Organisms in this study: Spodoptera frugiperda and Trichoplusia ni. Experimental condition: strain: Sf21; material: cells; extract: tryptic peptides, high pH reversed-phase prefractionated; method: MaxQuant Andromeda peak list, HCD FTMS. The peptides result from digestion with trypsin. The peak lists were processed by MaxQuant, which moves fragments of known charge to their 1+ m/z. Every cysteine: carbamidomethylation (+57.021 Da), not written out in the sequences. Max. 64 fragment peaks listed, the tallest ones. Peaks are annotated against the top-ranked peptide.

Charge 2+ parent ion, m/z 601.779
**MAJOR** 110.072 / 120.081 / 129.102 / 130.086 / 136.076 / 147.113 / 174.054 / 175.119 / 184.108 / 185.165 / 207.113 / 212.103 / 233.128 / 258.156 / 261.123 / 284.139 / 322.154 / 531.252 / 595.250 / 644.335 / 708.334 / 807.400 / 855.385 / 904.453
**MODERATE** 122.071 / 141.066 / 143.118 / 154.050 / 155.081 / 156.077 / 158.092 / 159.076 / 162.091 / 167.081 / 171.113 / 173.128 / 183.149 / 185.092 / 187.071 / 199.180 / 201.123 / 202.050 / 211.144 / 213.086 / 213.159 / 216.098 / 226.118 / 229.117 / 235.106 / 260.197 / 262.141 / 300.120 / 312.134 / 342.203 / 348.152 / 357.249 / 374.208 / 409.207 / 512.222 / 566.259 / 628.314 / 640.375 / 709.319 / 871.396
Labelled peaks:
- y_1, 175.119
- y_2, 322.154
- y_5, 595.250
- y_6, 708.334
- y_7, 871.396
- b_2, 235.106
- y_1-NH3, 158.092
- y_2-CH4SO, 258.156
- y_5-CH4SO, 531.252
- y_6-CH4SO, 644.335
- y_7-CH4SO, 807.400
- y_8-CH4SO, 904.453
- a_2, 207.113
- int(SPY), 348.152
- int(PYL), 374.208
- imm F, 120.081
- imm Y, 136.076
First choice: FSPYLSADM[Oxidation]R 90%
Modifications: oxidation on M9
Elemental formula: C53H79N13O17S
Calculated mass: 1201.5438 Da
Explained intensity: 36%
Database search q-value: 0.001